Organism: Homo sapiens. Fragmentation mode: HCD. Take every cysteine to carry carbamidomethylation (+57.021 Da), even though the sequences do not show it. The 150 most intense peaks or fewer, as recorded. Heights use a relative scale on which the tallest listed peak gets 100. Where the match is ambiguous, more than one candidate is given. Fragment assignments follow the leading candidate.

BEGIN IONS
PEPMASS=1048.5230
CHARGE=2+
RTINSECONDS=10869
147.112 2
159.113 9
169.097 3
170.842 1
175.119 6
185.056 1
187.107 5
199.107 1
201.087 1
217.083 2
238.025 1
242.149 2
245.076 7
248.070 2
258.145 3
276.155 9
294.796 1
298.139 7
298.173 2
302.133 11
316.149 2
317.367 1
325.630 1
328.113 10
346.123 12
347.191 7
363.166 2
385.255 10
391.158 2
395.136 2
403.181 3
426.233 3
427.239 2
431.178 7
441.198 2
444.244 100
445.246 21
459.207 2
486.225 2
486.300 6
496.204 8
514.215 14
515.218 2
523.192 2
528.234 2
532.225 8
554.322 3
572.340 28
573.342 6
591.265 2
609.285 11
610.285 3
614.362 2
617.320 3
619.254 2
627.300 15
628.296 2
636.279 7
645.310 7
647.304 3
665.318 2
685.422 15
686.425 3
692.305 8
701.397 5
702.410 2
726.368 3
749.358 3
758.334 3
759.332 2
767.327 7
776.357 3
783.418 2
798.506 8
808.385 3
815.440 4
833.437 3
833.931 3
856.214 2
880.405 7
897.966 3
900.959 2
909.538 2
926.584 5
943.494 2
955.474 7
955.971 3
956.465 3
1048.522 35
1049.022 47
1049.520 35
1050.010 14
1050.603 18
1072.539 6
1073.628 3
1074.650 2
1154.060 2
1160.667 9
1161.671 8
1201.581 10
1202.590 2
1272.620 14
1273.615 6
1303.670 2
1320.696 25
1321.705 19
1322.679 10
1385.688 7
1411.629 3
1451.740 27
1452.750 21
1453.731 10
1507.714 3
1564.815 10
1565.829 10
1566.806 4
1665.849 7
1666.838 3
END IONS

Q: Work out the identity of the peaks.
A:
mz,ion
147.112,y1 +K
276.155,y2 +E
347.191,y3 +A
444.244,y4 +P
572.340,y5 +K
685.422,y6 +L
798.506,y7 +I
1073.628,y9 +FQ
1160.667,y10 +S
1320.696,y11 +C
1451.740,y12 +M
726.368,y12²⁺
1564.815,y13 +L
1665.849,y14 +T
833.437,y14²⁺
897.966,y15²⁺ +E
955.474,y16²⁺ +D
187.107,b2 +SV
302.133,b3 +D
431.178,b4 +E
532.225,b5 +T
645.310,b6 +L
776.357,b7 +M
1411.629,b12
258.145,y2-H2O
426.233,y4-H2O
554.322,y5-H2O
909.538,y8-NH3
1303.670,y11-NH3
169.097,b2-H2O
514.215,b5-H2O
627.300,b6-H2O
758.334,b7-H2O
159.113,a2
403.181,a4
1048.522,parent²⁺
201.087,AE internal
217.083,DE-CO internal
242.149,QI internal
245.076,DE internal
248.070,CS internal
298.139,PAE internal
328.113,DET-H2O internal
346.123,DET internal
363.166,SFQ internal
395.136,CSF internal
459.207,DETL internal
427.239,y4-H2O iso1
445.246,y4 iso1
515.218,b5-H2O iso1
573.342,y5 iso1
686.425,y6 iso1
759.332,b7-H2O iso1
833.931,y14²⁺ iso1
955.971,y16²⁺ iso1
956.465,y16²⁺ iso2
1049.022,parent²⁺ iso1
1049.520,parent²⁺ iso2
1161.671,y10 iso1
1321.705,y11 iso1
1452.750,y12 iso1
1565.829,y13 iso1

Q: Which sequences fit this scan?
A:
  SVDETLMCSFQILKPAEK, 0.99

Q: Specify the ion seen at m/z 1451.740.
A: Ion: y12. m/z: 1451.740. Corresponds to the last 12 residues (MCSFQILKPAEK), charge 1+.

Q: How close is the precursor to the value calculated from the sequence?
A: m/z calculated: 1048.5238. Resulting error: -0.7 ppm.

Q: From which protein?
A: Serine/threonine-protein phosphatase PP1-gamma catalytic subunit (PPP1CC, P36873), residues 284 to 301.